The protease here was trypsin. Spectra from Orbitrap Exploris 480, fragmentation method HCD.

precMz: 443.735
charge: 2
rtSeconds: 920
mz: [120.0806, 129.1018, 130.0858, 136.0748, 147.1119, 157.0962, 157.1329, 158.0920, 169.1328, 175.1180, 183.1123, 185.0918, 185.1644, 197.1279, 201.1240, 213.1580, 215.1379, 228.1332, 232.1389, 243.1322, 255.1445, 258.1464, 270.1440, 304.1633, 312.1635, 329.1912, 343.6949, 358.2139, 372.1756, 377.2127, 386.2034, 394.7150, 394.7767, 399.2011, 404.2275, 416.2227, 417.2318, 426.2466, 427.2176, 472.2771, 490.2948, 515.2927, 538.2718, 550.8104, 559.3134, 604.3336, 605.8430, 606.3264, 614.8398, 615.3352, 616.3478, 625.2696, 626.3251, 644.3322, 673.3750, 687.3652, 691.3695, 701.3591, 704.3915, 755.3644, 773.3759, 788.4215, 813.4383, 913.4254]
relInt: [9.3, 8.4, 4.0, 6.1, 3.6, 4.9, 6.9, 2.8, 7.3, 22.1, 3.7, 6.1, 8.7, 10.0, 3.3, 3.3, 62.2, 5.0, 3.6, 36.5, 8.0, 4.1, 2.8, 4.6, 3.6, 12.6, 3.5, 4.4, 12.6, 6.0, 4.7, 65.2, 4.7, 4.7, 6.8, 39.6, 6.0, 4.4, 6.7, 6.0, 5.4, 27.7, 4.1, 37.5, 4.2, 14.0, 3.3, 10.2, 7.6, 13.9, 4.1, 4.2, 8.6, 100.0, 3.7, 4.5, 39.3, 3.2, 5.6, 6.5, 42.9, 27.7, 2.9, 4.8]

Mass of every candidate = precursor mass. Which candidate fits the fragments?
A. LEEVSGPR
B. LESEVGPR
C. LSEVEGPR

A
Matched ions (b and y): 9 for A, 5 for B and 4 for C.

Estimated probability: 99%
Peak assignments: 644.3322 = y6; 215.1379 = a2; 773.3759 = y7; 416.2227 = y4; 243.1322 = b2; 515.2927 = y5; 175.1180 = y1; 372.1756 = b3; 329.1912 = y3; 626.3251 = y6-H2O; 255.1445 = y2-NH3; 755.3644 = y7-H2O; 258.1464 = y5 2+; 312.1635 = y3-NH3; 158.0920 = y1-NH3